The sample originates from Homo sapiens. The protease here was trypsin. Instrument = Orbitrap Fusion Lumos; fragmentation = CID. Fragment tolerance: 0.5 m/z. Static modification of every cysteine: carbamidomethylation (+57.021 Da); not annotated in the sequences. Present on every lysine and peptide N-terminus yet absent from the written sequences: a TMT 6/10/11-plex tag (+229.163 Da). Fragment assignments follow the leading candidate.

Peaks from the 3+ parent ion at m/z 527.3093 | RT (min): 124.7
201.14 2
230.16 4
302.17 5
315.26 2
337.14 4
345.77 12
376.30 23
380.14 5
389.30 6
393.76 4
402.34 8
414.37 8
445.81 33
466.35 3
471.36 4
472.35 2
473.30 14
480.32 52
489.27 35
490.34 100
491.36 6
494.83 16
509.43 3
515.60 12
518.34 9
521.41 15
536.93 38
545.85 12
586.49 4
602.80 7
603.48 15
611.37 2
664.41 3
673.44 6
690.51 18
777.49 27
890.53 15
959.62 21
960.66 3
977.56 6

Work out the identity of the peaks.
{"302.17": "y3^2", "345.77": "y4^2", "376.30": "y1", "389.30": "b5^2", "402.34": "y5^2", "445.81": "b6^2", "473.30": "y2-17 or b2-17", "480.32": "b7-18^2", "489.27": "b7^2", "490.34": "y2 or b2", "521.41": "precursor-18^3", "536.93": "b8-18^2 or y8-18^2", "545.85": "y8^2 or b8^2", "586.49": "y3-17", "603.48": "y3", "611.37": "y9^2", "664.41": "b4", "673.44": "y4-17", "690.51": "y4", "777.49": "b5", "890.53": "b6", "959.62": "b7-18", "960.66": "b7-18+i", "977.56": "b7"}

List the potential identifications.
EMSSIISLNK, high, 99%

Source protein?
Centromere protein F (CENPF, P49454), residues 957 to 966.